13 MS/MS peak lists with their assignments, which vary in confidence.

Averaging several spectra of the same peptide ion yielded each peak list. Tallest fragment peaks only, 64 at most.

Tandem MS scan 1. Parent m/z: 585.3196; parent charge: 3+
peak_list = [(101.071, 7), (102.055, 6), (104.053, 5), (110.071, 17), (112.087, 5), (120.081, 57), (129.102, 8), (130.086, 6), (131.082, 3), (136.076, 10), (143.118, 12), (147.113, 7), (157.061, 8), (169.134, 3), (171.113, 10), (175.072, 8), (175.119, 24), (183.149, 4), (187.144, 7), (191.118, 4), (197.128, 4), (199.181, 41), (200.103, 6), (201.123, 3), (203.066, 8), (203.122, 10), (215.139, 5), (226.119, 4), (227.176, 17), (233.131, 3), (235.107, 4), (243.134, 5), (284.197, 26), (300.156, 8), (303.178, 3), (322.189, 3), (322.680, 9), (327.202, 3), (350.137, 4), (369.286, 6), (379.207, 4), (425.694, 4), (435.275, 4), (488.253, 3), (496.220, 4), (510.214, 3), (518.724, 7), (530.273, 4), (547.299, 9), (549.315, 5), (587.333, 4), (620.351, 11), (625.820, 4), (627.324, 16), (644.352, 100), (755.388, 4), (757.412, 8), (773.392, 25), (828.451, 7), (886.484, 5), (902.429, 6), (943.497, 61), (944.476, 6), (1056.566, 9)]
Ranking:
1) SGPIVVSVLEGENAVQR (0.55)
2) SGPIVVSVLEEGNAVQR (0.35)
These differ by one swap of neighbours.
Labelled peaks (best match): {"Q immonium": 101.071, "E immonium": 102.055, "R-17 immonium": 112.087, "y1": 175.119, "y2": 303.178, "y5": 587.333, "y7-18": 755.388, "y7": 773.392, "y8": 902.429}

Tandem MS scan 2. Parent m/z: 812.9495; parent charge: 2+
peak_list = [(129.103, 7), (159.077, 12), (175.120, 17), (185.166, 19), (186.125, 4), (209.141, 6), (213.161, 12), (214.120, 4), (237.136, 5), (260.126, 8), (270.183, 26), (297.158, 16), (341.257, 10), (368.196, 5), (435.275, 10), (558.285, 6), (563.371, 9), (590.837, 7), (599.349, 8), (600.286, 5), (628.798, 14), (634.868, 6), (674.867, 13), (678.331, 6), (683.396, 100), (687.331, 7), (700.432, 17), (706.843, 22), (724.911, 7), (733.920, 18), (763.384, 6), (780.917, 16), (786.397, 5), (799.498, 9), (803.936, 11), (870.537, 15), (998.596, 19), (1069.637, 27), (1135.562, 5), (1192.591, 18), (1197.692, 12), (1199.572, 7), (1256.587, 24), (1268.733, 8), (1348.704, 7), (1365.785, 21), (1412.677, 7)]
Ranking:
1) SATPAQAQAVHKFIR (0.99)
Modifications: none
Monoisotopic mass: 1623.8845 Da
Matched intensity: 58%
Bond coverage: 12 of 14
From protein: Triosephosphate isomerase (tpiA, P0A858)
Location: 177-191
Labelled peaks: {"b2": 159.077, "y1": 175.120, "VH-28 internal": 209.141, "VH internal": 237.136, "b3": 260.126, "PAQ internal": 297.158, "PAQA internal": 368.196, "y3": 435.275, "y4": 563.371, "y10-17^2+": 590.837, "y10^2+": 599.349, "y11^2+": 634.868, "y12^2+": 683.396, "y5": 700.432, "y13-18^2+": 724.911, "y13^2+": 733.920, "y6": 799.498, "y7": 870.537, "y8": 998.596, "y9": 1069.637, "y10": 1197.692, "y11": 1268.733, "y12": 1365.785}

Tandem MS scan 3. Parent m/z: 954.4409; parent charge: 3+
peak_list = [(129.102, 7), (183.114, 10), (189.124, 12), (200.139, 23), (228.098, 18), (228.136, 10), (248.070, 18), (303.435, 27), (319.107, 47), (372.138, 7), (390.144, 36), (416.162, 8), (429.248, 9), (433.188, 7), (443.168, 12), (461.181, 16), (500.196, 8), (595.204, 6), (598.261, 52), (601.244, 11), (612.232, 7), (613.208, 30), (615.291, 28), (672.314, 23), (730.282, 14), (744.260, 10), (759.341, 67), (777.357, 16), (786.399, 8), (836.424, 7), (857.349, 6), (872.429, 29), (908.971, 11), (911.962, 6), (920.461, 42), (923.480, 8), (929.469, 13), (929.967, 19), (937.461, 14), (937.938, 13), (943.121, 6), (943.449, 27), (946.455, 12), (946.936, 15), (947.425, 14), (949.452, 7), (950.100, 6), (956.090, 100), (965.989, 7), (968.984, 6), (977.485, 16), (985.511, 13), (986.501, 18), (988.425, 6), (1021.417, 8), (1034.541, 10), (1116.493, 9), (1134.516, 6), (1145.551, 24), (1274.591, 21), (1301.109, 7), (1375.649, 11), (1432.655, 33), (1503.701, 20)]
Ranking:
1) SC(+57.02)AAAGTEC(+57.02)LISGWGNTKSSGSSYPSLL (0.90)
Modifications: carbamidomethylation on C2 and carbamidomethylation on C9
Monoisotopic mass: 2860.3008 Da
Matched intensity: 18%
Bond coverage: 5 of 27
Labelled peaks: {"b2": 248.070, "b3": 319.107, "b4-18": 372.138, "b4": 390.144, "a5": 433.188, "b5-18": 443.168, "b5": 461.181, "b6-18": 500.196, "b7-18": 601.244, "b8-18": 730.282, "y18-18^2+": 911.962, "y19-17^2+": 968.984, "b10": 1021.417, "b11-18": 1116.493}

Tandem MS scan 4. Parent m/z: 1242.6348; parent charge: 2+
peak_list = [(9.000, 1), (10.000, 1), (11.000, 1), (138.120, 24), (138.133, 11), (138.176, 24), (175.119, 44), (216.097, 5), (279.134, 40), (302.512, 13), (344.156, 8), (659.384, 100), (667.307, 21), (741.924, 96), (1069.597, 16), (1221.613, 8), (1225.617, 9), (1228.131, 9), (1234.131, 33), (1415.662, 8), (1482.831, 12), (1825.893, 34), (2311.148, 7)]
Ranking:
1) SQQVNQAMDSGLRPVVDSVNAIR (0.90)
Modifications: none
Monoisotopic mass: 2483.2551 Da
Matched intensity: 72%
Bond coverage: 6 of 22
From protein: Uncharacterized protein YiaF (yiaF, P0ADK0)
Location: 77-99
Labelled peaks: {"y1": 175.119, "b2": 216.097, "b3": 344.156, "y6": 659.384, "b6-18": 667.307, "y14^2+": 741.924, "y10": 1069.597, "precursor-17^2+": 1234.131, "b13": 1415.662, "y14": 1482.831, "b17": 1825.893}

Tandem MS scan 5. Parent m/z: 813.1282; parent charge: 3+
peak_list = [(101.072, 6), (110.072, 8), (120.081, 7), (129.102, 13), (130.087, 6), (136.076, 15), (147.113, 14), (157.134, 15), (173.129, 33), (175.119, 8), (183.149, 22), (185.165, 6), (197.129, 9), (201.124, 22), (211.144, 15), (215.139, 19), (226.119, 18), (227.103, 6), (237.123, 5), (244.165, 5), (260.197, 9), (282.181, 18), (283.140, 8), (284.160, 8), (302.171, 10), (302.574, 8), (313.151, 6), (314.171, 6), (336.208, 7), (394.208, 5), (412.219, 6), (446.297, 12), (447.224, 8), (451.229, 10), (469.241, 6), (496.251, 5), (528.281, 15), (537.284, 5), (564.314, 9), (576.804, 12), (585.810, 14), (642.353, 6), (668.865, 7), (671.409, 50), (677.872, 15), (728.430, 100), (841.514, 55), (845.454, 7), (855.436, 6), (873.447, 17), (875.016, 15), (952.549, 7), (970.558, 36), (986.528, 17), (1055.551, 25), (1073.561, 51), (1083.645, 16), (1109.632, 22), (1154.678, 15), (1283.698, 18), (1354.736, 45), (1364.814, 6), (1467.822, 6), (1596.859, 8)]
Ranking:
1) SLTYLTGHLSPIAIEIGPQSVLK (0.99)
Modifications: none
Monoisotopic mass: 2436.3628 Da
Matched intensity: 86%
Bond coverage: 15 of 22
Labelled peaks: {"Q immonium": 101.072, "H immonium": 110.072, "y1-18": 129.102, "y1-17": 130.087, "Y immonium": 136.076, "y1": 147.113, "a2": 173.129, "PI-28 internal": 183.149, "b2": 201.124, "PI internal": 211.144, "y4-17^2+": 215.139, "PQ internal": 226.119, "y2": 260.197, "PIA internal": 282.181, "GPQ internal": 283.140, "b3-18": 284.160, "b3": 302.171, "PQS internal": 313.151, "AIE internal": 314.171, "y6^2+": 336.208, "PQSV internal": 412.219, "y4": 446.297, "b4-18": 447.224, "b10-18^2+": 528.281, "b10^2+": 537.284, "b11-18^2+": 576.804, "b11^2+": 585.810, "b12^2+": 642.353, "b13-18^2+": 668.865, "y6": 671.409, "b13^2+": 677.872, "y7": 728.430, "y8": 841.514, "a8": 845.454, "b8-18": 855.436, "b8": 873.447, "y9-18": 952.549, "y9": 970.558, "b9": 986.528, "b10-18": 1055.551, "b10": 1073.561, "y10": 1083.645, "y11": 1154.678, "b12": 1283.698, "b13": 1354.736, "y13": 1364.814, "b14": 1467.822, "b15": 1596.859}

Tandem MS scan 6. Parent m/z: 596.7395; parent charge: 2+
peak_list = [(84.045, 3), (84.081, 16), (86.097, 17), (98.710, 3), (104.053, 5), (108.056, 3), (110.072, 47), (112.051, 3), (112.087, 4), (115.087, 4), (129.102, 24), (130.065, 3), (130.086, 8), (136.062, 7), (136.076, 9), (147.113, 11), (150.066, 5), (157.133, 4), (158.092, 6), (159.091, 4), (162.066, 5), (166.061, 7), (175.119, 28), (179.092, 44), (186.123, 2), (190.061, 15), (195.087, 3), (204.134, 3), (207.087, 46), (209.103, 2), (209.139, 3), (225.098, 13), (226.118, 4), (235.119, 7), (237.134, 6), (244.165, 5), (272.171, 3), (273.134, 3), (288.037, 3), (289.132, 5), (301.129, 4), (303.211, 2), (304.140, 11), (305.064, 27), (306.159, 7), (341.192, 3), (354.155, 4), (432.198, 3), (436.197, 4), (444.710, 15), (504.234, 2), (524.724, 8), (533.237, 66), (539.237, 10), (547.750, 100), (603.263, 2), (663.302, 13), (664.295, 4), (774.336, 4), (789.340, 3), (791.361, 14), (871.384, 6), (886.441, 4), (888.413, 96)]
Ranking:
1) S(+79.97)HPQNGWMR (0.99)
Modifications: phosphorylation on S1
Monoisotopic mass: 1191.4645 Da
Matched intensity: 58%
Bond coverage: 5 of 8
From protein: PKHD-type hydroxylase YbiX (ybiX, P75779)
Location: 103-111
Labelled peaks: {"Q-17 immonium": 84.045, "M immonium": 104.053, "H immonium": 110.072, "R-17 immonium": 112.087, "y1-17": 158.092, "W immonium": 159.091, "y1": 175.119, "b2-98": 207.087, "PQ internal": 226.118, "HP internal": 235.119, "y2-17": 289.132, "b3-98": 304.140, "b2": 305.064, "y2": 306.159, "b4-98": 432.198, "y7-17^2+": 436.197, "y7^2+": 444.710, "precursor-98^2+": 547.750, "b6-98": 603.263, "y5": 663.302, "y5 13C": 664.295, "y6-17": 774.336, "b7-98": 789.340, "y6": 791.361, "y7-17": 871.384, "y7": 888.413}

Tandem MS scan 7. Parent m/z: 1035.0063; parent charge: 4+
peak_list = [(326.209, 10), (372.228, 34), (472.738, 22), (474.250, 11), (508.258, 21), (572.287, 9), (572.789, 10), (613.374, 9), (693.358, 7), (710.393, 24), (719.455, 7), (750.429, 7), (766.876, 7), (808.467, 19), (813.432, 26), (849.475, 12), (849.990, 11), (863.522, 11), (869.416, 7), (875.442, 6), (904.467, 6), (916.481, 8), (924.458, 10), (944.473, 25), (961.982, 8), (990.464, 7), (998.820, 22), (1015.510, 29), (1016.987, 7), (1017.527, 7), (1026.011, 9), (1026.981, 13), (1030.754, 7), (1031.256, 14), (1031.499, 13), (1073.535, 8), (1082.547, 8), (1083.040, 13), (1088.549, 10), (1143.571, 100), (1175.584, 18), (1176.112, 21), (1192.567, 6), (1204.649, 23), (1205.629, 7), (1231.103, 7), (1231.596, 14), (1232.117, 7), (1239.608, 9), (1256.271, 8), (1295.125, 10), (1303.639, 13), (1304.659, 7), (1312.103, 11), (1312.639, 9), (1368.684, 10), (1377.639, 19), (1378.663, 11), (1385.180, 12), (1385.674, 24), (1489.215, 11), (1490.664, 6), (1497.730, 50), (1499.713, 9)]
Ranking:
1) RPGYPLEMAQPQYQQWLEDHLTHNPEDLHLQPAGK (0.90)
Modifications: none
Monoisotopic mass: 4135.9963 Da
Matched intensity: 67%
Bond coverage: 16 of 34
From protein: Nicotinate-nucleotide adenylyltransferase (nadD, P0A752)
Location: 134-168
Labelled peaks: {"y4": 372.228, "b8^2+": 472.738, "b4": 474.250, "b9^2+": 508.258, "b10^2+": 572.287, "b10^2+ 13C": 572.789, "y6": 613.374, "y7": 750.429, "b7": 813.432, "y8": 863.522, "y22^3+": 869.416, "a8": 916.481, "b8": 944.473, "y25^3+": 998.820, "b9": 1015.510, "y18-18^2+": 1016.987, "y18^2+": 1026.011, "precursor-17^4+": 1030.754, "y19-18^2+": 1073.535, "y19^2+": 1082.547, "y19^2+ 13C": 1083.040, "b10": 1143.571, "y20^2+": 1175.584, "y11": 1204.649, "y21-17^2+": 1231.103, "y21-17^2+ 13C": 1231.596, "y21-17^2+ 13C2": 1232.117, "y21^2+": 1239.608, "y22-17^2+": 1295.125, "y22^2+": 1303.639, "b12": 1368.684, "y23^2+": 1385.180, "y23^2+ 13C": 1385.674, "y25-17^2+": 1489.215, "y25^2+": 1497.730}

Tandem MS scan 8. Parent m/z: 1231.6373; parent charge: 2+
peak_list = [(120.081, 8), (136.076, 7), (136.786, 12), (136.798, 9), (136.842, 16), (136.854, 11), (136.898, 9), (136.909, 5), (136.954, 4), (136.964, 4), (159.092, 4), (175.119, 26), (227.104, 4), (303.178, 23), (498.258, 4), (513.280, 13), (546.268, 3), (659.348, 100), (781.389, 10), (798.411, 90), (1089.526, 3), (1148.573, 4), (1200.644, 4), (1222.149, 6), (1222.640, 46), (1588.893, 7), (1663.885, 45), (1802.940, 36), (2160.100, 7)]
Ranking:
1) RLGGEVADAAFIIN(+0.98)LFDLGGEQR (0.90)
Modifications: deamidation on N14
Monoisotopic mass: 2461.2601 Da
Matched intensity: 64%
Bond coverage: 7 of 22
From protein: Adenine phosphoribosyltransferase (apt, P69503)
Location: 144-166
Labelled peaks: {"F immonium": 120.081, "y1": 175.119, "y2": 303.178, "b5": 513.280, "y5": 546.268, "y6": 659.348, "b8-17": 781.389, "b8": 798.411, "b12": 1200.644, "precursor-18^2+": 1222.640, "b21": 2160.100}

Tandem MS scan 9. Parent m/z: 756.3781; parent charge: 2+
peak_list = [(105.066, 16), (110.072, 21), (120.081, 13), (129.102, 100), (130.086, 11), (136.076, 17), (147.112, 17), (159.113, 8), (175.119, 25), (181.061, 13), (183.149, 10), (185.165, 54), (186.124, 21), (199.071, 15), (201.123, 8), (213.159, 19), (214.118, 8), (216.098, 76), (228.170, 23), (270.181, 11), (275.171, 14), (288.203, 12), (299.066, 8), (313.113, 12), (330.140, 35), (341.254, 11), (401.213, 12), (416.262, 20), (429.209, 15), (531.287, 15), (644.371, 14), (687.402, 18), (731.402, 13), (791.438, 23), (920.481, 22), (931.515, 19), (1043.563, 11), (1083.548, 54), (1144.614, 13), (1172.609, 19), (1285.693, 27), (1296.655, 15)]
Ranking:
1) SQNVYQ(+0.98)FIDLQR (0.99)
Modifications: deamidation on Q6
Monoisotopic mass: 1510.7416 Da
Matched intensity: 47%
Bond coverage: 9 of 11
From protein: Glutamate synthase [NADPH] small chain (gltD, P09832)
Location: 2-13
Labelled peaks: {"F immonium": 120.081, "Y immonium": 136.076, "y1": 175.119, "NV-28 internal": 186.124, "b2-17": 199.071, "NV internal": 214.118, "b2": 216.098, "b3-17": 313.113, "b3": 330.140, "a4": 401.213, "y3": 416.262, "b4": 429.209, "y4": 531.287, "y5": 644.371, "y6": 791.438, "y7": 920.481, "y8": 1083.548, "y10": 1296.655}

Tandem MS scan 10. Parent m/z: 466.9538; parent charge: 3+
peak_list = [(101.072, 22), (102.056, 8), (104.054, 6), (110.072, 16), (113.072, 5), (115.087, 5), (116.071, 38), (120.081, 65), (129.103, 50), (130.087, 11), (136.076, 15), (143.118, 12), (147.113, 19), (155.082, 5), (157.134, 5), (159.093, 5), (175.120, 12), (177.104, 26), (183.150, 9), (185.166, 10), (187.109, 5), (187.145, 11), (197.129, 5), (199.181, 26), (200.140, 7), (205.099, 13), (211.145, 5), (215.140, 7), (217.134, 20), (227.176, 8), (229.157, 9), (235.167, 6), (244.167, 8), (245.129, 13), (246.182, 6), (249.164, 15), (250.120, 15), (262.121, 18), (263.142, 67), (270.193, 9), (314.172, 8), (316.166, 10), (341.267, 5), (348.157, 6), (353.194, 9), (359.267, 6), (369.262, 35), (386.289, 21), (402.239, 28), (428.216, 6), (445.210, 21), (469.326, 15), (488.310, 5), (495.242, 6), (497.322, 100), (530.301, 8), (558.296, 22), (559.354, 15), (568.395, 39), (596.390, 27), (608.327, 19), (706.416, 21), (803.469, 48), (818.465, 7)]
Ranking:
1) RIVQVPFAELVK (0.99)
Modifications: none
Monoisotopic mass: 1397.8395 Da
Matched intensity: 55%
Bond coverage: 9 of 11
From protein: tRNA (guanine-N(7)-)-methyltransferase (trmB, P0A8I5)
Location: 155-166
Labelled peaks: {"Q immonium": 101.072, "E immonium": 102.056, "F immonium": 120.081, "y1-18": 129.103, "y1-17": 130.087, "y1": 147.113, "y2-17": 229.157, "y2": 246.182, "b4^2+": 249.164, "b2": 270.193, "AEL internal": 314.172, "PFA internal": 316.166, "a3": 341.267, "FAE internal": 348.157, "y3": 359.267, "b3": 369.262, "y7^2+": 402.239, "PFAE internal": 445.210, "a4": 469.326, "y4": 488.310, "b4": 497.322, "PFAEL internal": 558.296, "a5": 568.395, "b5": 596.390, "y6": 706.416, "y7": 803.469}

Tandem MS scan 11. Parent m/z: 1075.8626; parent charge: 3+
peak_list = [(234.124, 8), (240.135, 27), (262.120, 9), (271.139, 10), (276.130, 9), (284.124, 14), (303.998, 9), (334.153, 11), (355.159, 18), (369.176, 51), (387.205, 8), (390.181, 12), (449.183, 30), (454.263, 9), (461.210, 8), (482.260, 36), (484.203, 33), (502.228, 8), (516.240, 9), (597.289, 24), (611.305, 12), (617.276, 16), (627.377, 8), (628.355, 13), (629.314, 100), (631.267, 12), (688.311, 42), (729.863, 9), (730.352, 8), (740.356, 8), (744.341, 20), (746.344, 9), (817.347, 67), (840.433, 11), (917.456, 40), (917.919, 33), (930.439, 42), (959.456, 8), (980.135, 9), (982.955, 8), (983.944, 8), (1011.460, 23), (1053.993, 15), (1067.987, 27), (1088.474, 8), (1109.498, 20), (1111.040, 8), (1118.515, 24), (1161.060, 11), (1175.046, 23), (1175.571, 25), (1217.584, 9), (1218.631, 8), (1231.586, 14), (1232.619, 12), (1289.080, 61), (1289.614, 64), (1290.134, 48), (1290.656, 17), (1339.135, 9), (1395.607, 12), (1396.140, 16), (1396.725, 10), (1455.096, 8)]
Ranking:
1) SDTQRELEETIRPYDMGITLLDVNFQAA (0.90)
Modifications: none
Monoisotopic mass: 3224.5660 Da
Matched intensity: 22%
Bond coverage: 11 of 27
From protein: Modulator of FtsH protease HflK (hflK, P0ABC7)
Location: 214-241
Labelled peaks: {"y3-18": 271.139, "NFQA internal": 461.210, "b12^2+": 729.863, "y7-18": 746.344, "b15^2+": 917.456, "b8": 959.456, "b16^2+": 982.955, "b17^2+": 1011.460, "b18^2+": 1067.987, "b9": 1088.474, "b19-18^2+": 1109.498, "b19^2+": 1118.515, "b20^2+": 1175.046, "b21^2+": 1231.586, "b22^2+": 1289.080}

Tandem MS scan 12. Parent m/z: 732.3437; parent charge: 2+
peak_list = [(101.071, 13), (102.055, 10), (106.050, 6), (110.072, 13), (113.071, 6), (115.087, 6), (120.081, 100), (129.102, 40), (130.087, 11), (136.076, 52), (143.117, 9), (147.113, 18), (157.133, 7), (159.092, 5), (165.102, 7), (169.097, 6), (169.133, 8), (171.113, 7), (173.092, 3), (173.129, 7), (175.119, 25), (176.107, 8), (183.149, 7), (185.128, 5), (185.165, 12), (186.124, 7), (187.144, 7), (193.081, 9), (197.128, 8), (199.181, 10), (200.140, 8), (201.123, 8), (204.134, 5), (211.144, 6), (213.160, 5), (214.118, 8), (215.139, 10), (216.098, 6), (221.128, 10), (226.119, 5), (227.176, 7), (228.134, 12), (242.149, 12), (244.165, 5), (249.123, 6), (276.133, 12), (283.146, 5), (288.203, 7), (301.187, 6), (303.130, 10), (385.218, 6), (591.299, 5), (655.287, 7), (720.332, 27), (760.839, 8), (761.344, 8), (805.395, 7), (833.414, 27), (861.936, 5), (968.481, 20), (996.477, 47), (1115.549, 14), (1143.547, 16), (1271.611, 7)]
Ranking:
1) RLDYGDLYFQSS (0.99)
Modifications: none
Monoisotopic mass: 1462.6729 Da
Matched intensity: 45%
Bond coverage: 7 of 11
From protein: Metalloprotease TldD (tldD, P0AGG8)
Location: 32-43
Labelled peaks: {"Q immonium": 101.071, "y1": 106.050, "F immonium": 120.081, "Y immonium": 136.076, "y2": 193.081, "y3-18": 303.130, "b3": 385.218, "b6": 720.332, "b7": 833.414, "a8": 968.481, "b8": 996.477, "a9": 1115.549, "b9": 1143.547, "b10": 1271.611}

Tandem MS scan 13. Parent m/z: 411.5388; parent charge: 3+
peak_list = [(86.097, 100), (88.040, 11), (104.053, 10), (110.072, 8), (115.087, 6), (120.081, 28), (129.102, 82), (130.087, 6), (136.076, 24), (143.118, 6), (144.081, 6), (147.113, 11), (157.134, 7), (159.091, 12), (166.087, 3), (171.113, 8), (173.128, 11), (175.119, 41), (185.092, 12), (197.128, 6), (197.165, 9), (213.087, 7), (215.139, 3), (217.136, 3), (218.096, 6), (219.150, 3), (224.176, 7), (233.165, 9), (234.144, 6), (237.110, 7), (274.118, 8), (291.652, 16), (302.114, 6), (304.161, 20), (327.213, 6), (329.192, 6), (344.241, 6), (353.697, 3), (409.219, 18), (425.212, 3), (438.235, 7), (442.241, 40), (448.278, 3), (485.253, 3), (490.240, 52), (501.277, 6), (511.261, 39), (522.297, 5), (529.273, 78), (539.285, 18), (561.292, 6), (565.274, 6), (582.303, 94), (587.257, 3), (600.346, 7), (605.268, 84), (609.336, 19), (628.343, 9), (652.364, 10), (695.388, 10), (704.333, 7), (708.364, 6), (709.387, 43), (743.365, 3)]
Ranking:
1) RLGN(+0.98)SVDWER (0.99)
Modifications: deamidation on N4
Monoisotopic mass: 1231.5945 Da
Matched intensity: 50%
Bond coverage: 7 of 9
From protein: Valine--tRNA ligase (valS, P07118)
Location: 131-140
Labelled peaks: {"L/I immonium": 86.097, "D immonium": 88.040, "LG-28 internal": 143.118, "W immonium": 159.091, "LG internal": 171.113, "y1": 175.119, "y3-17^2+": 237.110, "DW-28 internal": 274.118, "DW internal": 302.114, "y2": 304.161, "b3": 327.213, "b4-17": 425.212, "b4": 442.241, "y3": 490.240, "a5": 501.277, "b5-18": 511.261, "b5": 529.273, "y4-18": 587.257, "a6": 600.346, "y4": 605.268, "b6": 628.343, "y5": 704.333, "b7": 743.365}

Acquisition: The sample was taken from Escherichia coli. Fragmentation was done with HCD.